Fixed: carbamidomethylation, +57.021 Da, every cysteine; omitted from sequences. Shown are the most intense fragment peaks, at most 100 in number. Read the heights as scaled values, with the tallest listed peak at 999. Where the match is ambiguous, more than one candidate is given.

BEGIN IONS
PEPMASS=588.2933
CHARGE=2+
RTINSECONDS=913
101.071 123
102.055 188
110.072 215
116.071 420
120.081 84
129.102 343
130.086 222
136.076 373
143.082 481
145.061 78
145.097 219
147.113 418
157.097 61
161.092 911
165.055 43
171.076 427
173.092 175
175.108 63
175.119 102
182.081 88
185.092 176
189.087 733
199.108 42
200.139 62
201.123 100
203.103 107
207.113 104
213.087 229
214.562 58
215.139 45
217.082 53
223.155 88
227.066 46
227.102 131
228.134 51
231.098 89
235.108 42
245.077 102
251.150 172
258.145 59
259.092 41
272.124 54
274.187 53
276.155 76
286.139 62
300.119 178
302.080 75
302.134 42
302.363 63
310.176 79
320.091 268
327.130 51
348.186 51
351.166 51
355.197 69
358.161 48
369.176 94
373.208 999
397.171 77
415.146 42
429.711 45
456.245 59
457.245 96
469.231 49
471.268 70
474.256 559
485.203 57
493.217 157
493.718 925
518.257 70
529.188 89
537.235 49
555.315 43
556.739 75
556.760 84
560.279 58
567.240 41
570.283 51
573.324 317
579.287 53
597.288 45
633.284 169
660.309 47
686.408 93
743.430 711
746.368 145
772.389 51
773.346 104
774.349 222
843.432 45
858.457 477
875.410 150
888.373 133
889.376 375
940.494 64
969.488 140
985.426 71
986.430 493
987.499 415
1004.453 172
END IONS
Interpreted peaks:
102.055 → Imm-E
129.102 → y1-H2O
130.086 → y1-NH3
147.113 → y1
161.092 → a2
171.076 → b2-H2O
189.087 → b2
199.108 → internal TP
201.123 → internal VT
203.103 → internal TE-CO
213.087 → internal TE-H2O
217.082 → internal ED-CO
227.066 → internal ED-H2O
227.102 → internal PE
231.098 → internal TE
245.077 → internal ED
258.145 → y2-H2O
276.155 → y2
286.139 → internal DGL
300.119 → b3-H2O
355.197 → y3-H2O
373.208 → y3
415.146 → b4-H2O
456.245 → y4-H2O
474.256 → y4
555.315 → y5-H2O
573.324 → y5
579.287 → prec-H2O²⁺
686.408 → y6
743.430 → y7
858.457 → y8
969.488 → y9-H2O
987.499 → y9
Candidate: STEDGLVTPEK [0.99]
Formula: C49H82N12O21 | Mass error: +0.3 ppm | Intensity explained: 50% | Bonds covered: 9 of 10 | Protein: NADH-quinone oxidoreductase subunit J (JBJ86_04405, A0AAN5PGL2) | Location: 138-148 | Taxon: Legionella pneumophila | Cleavage: one end was not made by the enzyme | Residues the ladder does not order: S1-T2

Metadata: The sample was taken from Legionella pneumophila. Digestion of the proteins employed trypsin. How were the spectra acquired? On Q Exactive, using HCD.